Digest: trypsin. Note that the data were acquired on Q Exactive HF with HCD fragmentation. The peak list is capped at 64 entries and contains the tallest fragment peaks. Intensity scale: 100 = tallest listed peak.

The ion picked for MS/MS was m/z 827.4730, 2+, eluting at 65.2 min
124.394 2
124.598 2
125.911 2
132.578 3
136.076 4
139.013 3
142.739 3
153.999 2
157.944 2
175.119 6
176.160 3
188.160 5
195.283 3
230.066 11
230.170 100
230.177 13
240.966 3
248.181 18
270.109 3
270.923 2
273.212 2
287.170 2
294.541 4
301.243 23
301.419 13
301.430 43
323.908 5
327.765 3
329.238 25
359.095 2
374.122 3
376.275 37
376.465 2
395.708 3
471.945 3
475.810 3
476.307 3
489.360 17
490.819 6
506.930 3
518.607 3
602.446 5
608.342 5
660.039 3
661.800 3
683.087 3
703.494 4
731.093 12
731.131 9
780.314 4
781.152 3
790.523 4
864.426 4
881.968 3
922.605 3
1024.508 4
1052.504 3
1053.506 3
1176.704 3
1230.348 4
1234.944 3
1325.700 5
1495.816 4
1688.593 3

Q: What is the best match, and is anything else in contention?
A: (+229.16)-VFC(+57.02)NNSTLIK(+229.16) - 0.99

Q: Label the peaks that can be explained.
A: 376.275 [y1], 489.360 [y2], 602.446 [y3], 703.494 [y4], 790.523 [y5], 1325.700 [y9], 329.238 [b1], 476.307 [b2], 864.426 [b5], 1052.504 [b7], 301.243 [a1], 608.342 [a3], 1024.508 [a7], 230.170 [cleaved tag], 1053.506 [b7 isotope]

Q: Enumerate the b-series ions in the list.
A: b1, b2, b5 and b7.

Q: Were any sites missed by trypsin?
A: It has none.

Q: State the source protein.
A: Zinc finger protein 809 (Zfp809, G3X9G7), residues 163 to 172.

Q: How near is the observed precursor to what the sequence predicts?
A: Using the theoretical m/z of 827.4736, one obtains an error of -0.7 ppm.